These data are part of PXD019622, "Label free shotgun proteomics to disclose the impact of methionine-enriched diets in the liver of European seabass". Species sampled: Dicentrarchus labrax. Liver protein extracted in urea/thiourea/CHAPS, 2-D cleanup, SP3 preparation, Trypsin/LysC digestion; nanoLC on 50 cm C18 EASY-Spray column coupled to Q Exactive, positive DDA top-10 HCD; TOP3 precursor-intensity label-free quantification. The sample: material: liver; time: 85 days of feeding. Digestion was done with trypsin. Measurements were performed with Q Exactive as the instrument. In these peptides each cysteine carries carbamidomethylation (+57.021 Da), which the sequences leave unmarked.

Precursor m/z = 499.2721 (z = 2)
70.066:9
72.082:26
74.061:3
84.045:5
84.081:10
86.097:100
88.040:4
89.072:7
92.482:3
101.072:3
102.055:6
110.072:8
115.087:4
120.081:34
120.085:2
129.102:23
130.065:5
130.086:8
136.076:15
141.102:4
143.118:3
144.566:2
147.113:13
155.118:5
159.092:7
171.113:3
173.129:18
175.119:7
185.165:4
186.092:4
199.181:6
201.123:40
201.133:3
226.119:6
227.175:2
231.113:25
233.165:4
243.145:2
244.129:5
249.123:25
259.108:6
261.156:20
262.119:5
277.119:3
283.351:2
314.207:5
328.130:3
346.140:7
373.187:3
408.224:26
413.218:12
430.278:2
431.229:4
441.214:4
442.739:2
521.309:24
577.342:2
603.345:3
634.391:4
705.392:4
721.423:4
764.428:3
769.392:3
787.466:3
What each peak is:
y1 +K: 147.113
y2 +N: 261.156
y3 +F: 408.224
y4 +I: 521.309
y5 +I: 634.391
y6 +S: 721.423
b2 +EF: 277.119
y1-H2O: 129.102
y1-NH3: 130.086
y2-H2O: 243.145
y2-NH3: 244.129
b2-H2O: 259.108
b3-H2O: 346.140
a1: 102.055
a2: 249.123
internal SI-CO: 173.129
internal II-CO: 199.181
internal SI: 201.123
internal II: 227.175
internal FN: 262.119
internal SII: 314.207
Imm-E-H2O: 84.045
Imm-K-NH3: 84.081
Imm-L/I: 86.097
Imm-F: 120.081
Sequence: EFSIIFNK
Est. probability: 99%
Calculated mass: 996.5280 Da; Matched intensity: 65%; Bond coverage: 6 of 7; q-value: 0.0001; Organism: Dicentrarchus labrax; Measured neutral mass: 996.530 Da; Residues the ladder does not order: E1-F2